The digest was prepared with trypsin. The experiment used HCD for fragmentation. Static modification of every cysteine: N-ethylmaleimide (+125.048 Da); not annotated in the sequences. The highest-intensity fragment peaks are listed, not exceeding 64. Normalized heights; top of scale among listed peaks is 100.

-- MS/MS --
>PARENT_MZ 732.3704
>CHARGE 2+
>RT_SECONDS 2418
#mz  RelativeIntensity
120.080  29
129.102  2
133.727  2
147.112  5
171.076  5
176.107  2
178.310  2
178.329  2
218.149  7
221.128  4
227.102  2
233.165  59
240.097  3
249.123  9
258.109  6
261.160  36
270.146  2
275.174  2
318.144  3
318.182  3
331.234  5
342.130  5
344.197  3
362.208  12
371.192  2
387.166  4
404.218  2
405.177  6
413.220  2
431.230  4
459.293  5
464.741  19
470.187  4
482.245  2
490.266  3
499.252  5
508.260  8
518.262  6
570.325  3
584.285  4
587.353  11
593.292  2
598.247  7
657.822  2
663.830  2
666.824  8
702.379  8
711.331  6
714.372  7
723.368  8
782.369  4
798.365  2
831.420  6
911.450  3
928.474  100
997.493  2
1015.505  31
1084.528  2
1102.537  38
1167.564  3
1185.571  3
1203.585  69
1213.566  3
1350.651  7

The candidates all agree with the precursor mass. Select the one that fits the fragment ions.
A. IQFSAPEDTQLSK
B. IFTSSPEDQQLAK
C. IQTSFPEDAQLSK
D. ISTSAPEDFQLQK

It is B, IFTSSPEDQQLAK. Matched b and y ions by option: 2 for A, 16 for B, 2 for C and 3 for D.

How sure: almost certain
Interpreted peaks: 928.474 [y8] | 1203.585 [y11] | 233.165 [a2] | 1102.537 [y10] | 261.160 [b2] | 1015.505 [y9] | 120.080 [imm F] | 464.741 [y8(2+)] | 362.208 [b3] | 587.353 [y5] | 249.123 [FT internal] | 508.260 [y9(2+)] | 702.379 [y6] | 723.368 [parent-H2O(2+)] | 666.824 [y12-H2O(2+)] | 218.149 [y2] | 598.247 [PEDQQ internal] | 1350.651 [y12] | 711.331 [PEDQQL internal] | 831.420 [y7] | 518.262 [b5-H2O] | 499.252 [y9-H2O(2+)] | 342.130 [PED internal] | 147.112 [y1] | 459.293 [y4] | 331.234 [y3] | 221.128 [FT-CO internal] | 431.230 [b4-H2O] | 470.187 [PEDQ internal] | 344.197 [b3-H2O] | 1185.571 [y11-H2O] | 570.325 [y5-NH3] | 911.450 [y8-NH3] | 129.102 [y1-H2O] | 593.292 [y11-H2O(2+)] | 997.493 [y9-H2O] | 1084.528 [y10-H2O] | 227.102 [PE internal]